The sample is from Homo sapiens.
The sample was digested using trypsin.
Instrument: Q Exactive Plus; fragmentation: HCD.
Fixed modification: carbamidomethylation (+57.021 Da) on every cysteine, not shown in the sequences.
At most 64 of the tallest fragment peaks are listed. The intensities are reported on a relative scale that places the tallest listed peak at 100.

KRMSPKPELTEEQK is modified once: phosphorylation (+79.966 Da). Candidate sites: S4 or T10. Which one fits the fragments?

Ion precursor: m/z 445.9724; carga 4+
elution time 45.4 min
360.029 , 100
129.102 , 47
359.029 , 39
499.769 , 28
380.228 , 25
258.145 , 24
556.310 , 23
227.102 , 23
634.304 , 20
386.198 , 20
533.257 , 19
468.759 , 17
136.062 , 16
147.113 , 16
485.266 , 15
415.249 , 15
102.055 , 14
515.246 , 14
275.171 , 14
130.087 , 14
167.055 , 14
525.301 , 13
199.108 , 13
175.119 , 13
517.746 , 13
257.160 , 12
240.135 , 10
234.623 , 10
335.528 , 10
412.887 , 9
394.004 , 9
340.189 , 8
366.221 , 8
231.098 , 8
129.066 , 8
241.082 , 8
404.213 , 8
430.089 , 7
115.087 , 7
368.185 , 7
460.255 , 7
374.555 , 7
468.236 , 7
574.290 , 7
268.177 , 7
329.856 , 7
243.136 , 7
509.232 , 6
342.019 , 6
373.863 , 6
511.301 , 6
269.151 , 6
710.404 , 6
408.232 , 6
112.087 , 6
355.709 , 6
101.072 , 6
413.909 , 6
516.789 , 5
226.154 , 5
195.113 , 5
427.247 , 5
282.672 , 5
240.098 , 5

The peptide is KRMS(ph)PKPELTEEQK, with the modification on S4. Ion(s) b8++ at 517.746, b9++ at 574.290 and y5+ at 634.304: match for S4, no match for T10.

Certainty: 99%
Explained peaks:
- 101.07: immonium Q
- 102.06: immonium E
- 112.09: immonium R-NH3
- 129.10: y1-H2O+
- 130.09: y1-NH3+
- 147.11: y1+
- 243.14: b4-H3PO4++
- 257.16: y2-H2O+
- 258.15: y2-NH3+
- 268.18: b2-NH3+
- 275.17: y2+
- 340.19: internal PEL
- 355.71: b6-H3PO4++
- 404.21: y3+
- 468.76: b8-H3PO4++
- 485.27: b4-H3PO4+
- 509.23: b8-NH3++
- 515.25: y4-H2O+
- 517.75: b8++
- 525.30: b9-H3PO4++
- 533.26: y4+
- 574.29: b9++
- 634.30: y5+